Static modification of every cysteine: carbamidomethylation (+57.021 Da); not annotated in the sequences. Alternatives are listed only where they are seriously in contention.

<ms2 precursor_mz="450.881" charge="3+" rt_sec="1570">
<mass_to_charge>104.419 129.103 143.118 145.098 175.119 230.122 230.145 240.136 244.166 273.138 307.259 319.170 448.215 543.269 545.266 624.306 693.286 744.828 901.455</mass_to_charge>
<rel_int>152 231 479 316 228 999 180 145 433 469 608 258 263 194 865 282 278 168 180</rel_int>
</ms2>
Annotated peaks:
y1	175.12
y3	319.17
y4	448.22
y5	545.27
y5(2+)	273.14
b6	693.29
Call: KYDDNGLPEGSR
Confidence: 0.90
Modifications: none | Chemical formula: C56H87N17O22 | Explained intensity: 35% | Bond coverage: 5 of 11 | Stretches of unproven order: K1-G6, G10-S11

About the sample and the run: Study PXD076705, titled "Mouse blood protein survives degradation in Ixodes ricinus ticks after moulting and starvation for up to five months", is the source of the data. This one is from Ixodes ricinus. Pooled ticks were crushed in PBS with protease inhibitor, then reduced, alkylated and cleaned by SP3. Trypsin/Lys-C digest; nano C18 LC with a 66 min gradient; Q Exactive data-dependent acquisition, top 12. Sample conditions: material: whole tick protein extract (pooled ticks). enzyme=trypsin. MS/MS on Q Exactive HF, fragmentation by HCD.